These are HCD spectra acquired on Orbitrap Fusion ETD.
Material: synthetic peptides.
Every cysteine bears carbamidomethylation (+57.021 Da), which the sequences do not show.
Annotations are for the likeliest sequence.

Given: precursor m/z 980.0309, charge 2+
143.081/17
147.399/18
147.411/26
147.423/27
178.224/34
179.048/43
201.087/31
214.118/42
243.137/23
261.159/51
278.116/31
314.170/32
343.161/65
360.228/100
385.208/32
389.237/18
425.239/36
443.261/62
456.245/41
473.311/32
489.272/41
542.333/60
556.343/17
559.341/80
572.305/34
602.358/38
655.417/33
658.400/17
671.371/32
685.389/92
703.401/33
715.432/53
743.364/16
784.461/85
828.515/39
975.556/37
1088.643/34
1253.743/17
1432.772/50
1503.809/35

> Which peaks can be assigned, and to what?
- 389.237: y3 +IEK
- 559.341: y5 +GL
- 715.432: y7 +GV
- 828.515: y8 +L
- 975.556: y9 +M(ox)
- 1088.643: y10 +L
- 1432.772: y13 +DTQ
- 1503.809: y14 +A
- 143.081: b2 +AA
- 214.118: b3 +A
- 343.161: b4 +E
- 456.245: b5 +L
- 743.364: b8 +ADT
- 1253.743: y12-CH4SO
- 314.170: int(AEL)
- 385.208: int(AAEL)

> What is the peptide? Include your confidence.
#1 AAAELADTQLM(ox)LGVGLIEK: 0.99

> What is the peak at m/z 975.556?
The signal at m/z 975.556 is annotated y9: the last 9 residues (MLGVGLIEK), charge 1+.

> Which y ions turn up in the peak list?
y3, y5, y7, y8, y9, y10, y13 and y14.

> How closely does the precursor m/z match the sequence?
Expected m/z 980.0270; deviation +4.0 ppm.